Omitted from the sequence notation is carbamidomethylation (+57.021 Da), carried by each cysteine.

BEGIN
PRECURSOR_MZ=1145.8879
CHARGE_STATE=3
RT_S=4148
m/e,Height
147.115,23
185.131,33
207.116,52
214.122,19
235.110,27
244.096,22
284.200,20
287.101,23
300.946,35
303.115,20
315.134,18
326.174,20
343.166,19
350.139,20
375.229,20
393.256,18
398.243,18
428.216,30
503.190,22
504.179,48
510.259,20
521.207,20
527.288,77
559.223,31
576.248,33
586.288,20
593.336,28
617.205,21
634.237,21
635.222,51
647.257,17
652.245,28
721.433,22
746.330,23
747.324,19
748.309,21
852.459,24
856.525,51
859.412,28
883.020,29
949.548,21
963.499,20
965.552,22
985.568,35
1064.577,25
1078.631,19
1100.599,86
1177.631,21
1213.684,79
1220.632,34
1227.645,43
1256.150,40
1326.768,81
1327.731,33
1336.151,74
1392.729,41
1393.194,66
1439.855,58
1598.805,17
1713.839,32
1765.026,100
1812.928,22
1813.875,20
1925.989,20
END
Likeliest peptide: SFDNGMICASEQAVIVDEEIYDEVKAEFVK
Certainty: confident, 99%
PTMs: only the fixed ones; Chemical formula: C150H231N35O53S2; Intensity explained: 43%; Residues whose order the peaks leave open: S1-F2, N4-G5, S10-V14, E18-I20, E23-V24, A26-E27, F28-V29
Matched peaks:
y1 147.115
y3 393.256
y5 593.336
y6 721.433
y8 949.548
y9 1064.577
y10 1227.645
y13 1598.805
y14 1713.839
y15 1812.928
y16 1925.989
y16++ 963.499
y21++ 1220.632
y22++ 1256.150
y23++ 1336.151
y24++ 1392.729
b2 235.110
b3 350.139
b5 521.207
b6 652.245
b5-H2O 503.190
b5-NH3 504.179
b6-H2O 634.237
b6-NH3 635.222
b7-H2O 747.324
b7-NH3 748.309
a2 207.116
AVI internal 284.200
DNG internal 287.101
NGM internal 303.115
EQAV internal 428.216

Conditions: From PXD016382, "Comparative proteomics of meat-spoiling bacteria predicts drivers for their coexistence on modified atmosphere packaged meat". The sample: material: bacterial cells; medium: meat simulation medium; time: exponential growth phase. For digestion, trypsin was used. The mass spectrometer used was Q Exactive HF-X, with HCD as the fragmentation method.